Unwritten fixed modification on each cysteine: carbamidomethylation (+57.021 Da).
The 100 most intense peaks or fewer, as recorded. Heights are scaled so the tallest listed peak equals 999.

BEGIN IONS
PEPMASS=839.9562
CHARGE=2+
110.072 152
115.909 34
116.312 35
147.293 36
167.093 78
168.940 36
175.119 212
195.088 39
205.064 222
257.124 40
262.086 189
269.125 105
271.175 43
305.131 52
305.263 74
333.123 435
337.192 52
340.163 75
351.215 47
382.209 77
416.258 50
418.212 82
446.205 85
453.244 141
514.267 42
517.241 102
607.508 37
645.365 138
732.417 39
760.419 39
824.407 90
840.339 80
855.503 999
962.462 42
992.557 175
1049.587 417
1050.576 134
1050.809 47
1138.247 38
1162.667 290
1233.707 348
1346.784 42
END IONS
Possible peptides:
* M[Oxidation]GGAIALGHPLGATGAIR (prob. 0.99)
Precursor mass error: -0.4 ppm | Explained intensity: 82% | Backbone bonds with an ion: 11 of 17 | Precursor neutral mass: 1677.898 Da | Order not fixed by the main ion series: M1-G2, P10-L11, G12-T14, G15-I17
Assigned peaks:
immonium H 110.07
int GH-CO 167.09
y1 175.12
int GH 195.09
b2 205.06
b3 262.09
b4-CH4SO 269.13
y2-NH3 271.18
b4 333.12
b5-CH4SO 382.21
y4 416.26
a5 418.21
b5 446.21
b6-CH4SO 453.24
b6 517.24
y7 645.37
b9 824.41
y9 855.50
y10 992.56
y11 1049.59
y12 1162.67
y13 1233.71
y14 1346.78

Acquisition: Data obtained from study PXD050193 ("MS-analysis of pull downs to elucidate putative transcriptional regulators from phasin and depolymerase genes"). Taxonomy: Cupriavidus necator H16. Promoter pull-down assays with crude protein extracts of a Ralstonia eutropha (Cupriavidus necator) H16-derived PHA copolymer-producing strain were used to find putative transcriptional regulators of the phasin gene phaP1 and the depolymerase genes phaZ3 and phaZ5. Extracts came from the growth phase (24 h, basal PHA) and the PHA-accumulation phase (72 h) on canola oil. The sample: strain: Re2058/pCB113 (derived from H16); material: promoter pull-down eluate from crude protein extract; medium: mineral salts medium with canola oil and urea; treatment: promoter DNA pull-down. Cleaved with trypsin. What were the spectra measured on? Q Exactive HF. The software merged each recognised isotope cluster into one peak at charge 1.